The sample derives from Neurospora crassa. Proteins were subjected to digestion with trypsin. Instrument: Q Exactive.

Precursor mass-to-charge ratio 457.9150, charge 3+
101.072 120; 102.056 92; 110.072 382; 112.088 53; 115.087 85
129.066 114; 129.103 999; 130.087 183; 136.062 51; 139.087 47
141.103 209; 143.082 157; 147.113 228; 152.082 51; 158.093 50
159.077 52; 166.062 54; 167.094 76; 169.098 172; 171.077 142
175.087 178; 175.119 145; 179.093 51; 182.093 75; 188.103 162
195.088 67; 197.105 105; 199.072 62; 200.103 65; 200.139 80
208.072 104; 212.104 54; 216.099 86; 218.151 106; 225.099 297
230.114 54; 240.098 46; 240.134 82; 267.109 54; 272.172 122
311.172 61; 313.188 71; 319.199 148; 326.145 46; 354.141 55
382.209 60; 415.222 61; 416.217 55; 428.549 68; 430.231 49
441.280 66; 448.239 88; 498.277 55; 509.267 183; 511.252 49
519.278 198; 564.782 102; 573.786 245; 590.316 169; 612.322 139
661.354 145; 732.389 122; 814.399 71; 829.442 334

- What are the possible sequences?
  NTQAKPAAAAETAK
Estimated confidence: high, 99%

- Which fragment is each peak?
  {"101.072": "immonium Q", "102.056": "immonium E", "129.103": "y1-H2O", "130.087": "y1-NH3", "147.113": "y1", "188.103": "a2", "199.072": "b2-NH3", "200.139": "y2-H2O", "216.099": "b2", "218.151": "y2", "240.134": "int(PAA)", "311.172": "int(PAAA)", "319.199": "y3", "326.145": "b3-H2O", "382.209": "int(PAAAA)", "415.222": "y9²⁺", "430.231": "y4-H2O", "448.239": "y4", "511.252": "int(PAAAAE)", "519.278": "y5", "590.316": "y6", "661.354": "y7", "732.389": "y8", "829.442": "y9"}

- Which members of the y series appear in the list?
  y1, y2, y3, y4, y5, y6, y7, y8 and y9.

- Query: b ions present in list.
  b2.

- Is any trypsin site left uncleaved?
  No site was missed.